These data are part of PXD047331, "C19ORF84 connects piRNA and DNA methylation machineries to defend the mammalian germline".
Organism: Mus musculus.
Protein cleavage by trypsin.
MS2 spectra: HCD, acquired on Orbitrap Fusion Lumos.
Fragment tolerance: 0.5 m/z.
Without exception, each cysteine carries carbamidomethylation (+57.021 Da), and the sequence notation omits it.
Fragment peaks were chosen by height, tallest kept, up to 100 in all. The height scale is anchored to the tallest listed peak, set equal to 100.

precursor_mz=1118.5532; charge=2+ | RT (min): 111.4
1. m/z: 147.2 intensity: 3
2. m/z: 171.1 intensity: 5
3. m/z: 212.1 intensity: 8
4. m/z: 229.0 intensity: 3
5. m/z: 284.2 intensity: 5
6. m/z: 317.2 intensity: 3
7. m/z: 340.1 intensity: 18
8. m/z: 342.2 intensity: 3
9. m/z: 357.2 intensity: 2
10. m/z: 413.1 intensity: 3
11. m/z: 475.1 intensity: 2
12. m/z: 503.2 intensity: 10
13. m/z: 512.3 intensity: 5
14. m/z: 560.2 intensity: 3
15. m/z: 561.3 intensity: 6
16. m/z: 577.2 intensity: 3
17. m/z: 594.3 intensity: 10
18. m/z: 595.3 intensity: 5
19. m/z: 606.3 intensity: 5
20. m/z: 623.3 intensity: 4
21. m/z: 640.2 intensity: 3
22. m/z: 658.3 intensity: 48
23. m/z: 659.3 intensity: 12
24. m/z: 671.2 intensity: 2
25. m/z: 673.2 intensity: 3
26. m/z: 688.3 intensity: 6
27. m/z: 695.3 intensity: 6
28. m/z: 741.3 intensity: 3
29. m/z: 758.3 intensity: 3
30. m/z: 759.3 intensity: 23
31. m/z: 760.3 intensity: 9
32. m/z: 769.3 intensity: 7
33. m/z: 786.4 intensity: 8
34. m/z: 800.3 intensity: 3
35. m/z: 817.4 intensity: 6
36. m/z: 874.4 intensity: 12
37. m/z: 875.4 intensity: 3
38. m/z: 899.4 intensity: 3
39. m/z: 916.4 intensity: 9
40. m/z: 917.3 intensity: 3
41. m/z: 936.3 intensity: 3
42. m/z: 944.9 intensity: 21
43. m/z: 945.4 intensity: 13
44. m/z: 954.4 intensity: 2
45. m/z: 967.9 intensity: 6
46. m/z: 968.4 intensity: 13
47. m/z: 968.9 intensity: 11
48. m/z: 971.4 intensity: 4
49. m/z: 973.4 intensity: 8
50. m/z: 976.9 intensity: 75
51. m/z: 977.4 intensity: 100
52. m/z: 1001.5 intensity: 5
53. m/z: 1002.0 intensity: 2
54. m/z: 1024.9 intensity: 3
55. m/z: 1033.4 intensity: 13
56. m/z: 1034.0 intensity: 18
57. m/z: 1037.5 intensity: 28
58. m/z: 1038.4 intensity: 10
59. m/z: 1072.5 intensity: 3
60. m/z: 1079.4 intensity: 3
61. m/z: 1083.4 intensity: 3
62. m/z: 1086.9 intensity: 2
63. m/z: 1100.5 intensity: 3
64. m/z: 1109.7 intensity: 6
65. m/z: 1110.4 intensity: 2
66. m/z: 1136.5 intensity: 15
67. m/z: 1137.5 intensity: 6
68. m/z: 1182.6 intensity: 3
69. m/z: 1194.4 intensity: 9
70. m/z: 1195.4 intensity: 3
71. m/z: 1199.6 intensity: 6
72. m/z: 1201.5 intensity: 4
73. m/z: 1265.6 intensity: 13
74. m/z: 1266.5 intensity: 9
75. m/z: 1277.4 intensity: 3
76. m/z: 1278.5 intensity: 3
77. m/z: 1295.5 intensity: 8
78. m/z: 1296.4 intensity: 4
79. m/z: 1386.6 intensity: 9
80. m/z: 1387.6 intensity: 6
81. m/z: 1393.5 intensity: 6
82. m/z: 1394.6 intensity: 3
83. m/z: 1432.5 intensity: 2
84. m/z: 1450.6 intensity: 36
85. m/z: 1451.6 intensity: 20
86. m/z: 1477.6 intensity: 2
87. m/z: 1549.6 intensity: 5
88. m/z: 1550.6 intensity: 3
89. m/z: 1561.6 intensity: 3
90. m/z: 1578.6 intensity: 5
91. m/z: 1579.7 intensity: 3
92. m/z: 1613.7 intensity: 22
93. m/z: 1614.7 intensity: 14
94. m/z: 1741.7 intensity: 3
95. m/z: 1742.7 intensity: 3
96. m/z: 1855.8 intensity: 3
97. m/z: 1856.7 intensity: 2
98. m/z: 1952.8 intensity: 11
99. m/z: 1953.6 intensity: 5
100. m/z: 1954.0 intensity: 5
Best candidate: GLLPNQYGQEVYDTPPM(ox)AVK - 0.99
Mass error: +1.6 ppm | Share of listed intensity explained: 59% | Observed mass: 2235.092 Da | Order taken from the database: G1-L2, G8-Q9, P16-M17, A18-V19
Peak labels: 147.2 [y1]; 171.1 [b2]; 229.0 [y2-NH3]; 284.2 [b3]; 317.2 [y3]; 561.3 [y5]; 606.3 [b6-NH3]; 623.3 [b6]; 658.3 [y6]; 659.3 [y6 iso1]; 741.3 [y7-H2O]; 758.3 [a7]; 759.3 [y7]; 760.3 [y7 iso1]; 769.3 [b7-NH3]; 786.4 [b7]; 874.4 [y8]; 875.4 [y8 iso1]; 954.4 [b9-NH3]; 968.4 [y17-H2O(2+) or y17-NH3(2+)]; 971.4 [b9]; 977.4 [y17(2+)]; 1033.4 [y18(2+)]; 1037.5 [y9]; 1038.4 [y9 iso1]; 1072.5 [a10]; 1083.4 [b10-NH3]; 1100.5 [b10]; 1136.5 [y10]; 1137.5 [y10 iso1]; 1182.6 [b11-NH3]; 1199.6 [b11]; 1265.6 [y11]; 1266.5 [y11 iso1]; 1432.5 [y13-H2O]; 1450.6 [y13]; 1451.6 [y13 iso1]; 1477.6 [b13]; 1561.6 [b14-NH3]; 1578.6 [b14]; 1579.7 [b14 iso1]; 1613.7 [y14]; 1614.7 [y14 iso1]; 1741.7 [y15]; 1742.7 [y15 iso1]; 1855.8 [y16]; 1856.7 [y16 iso1]; 1952.8 [y17]; 1953.6 [y17 iso1]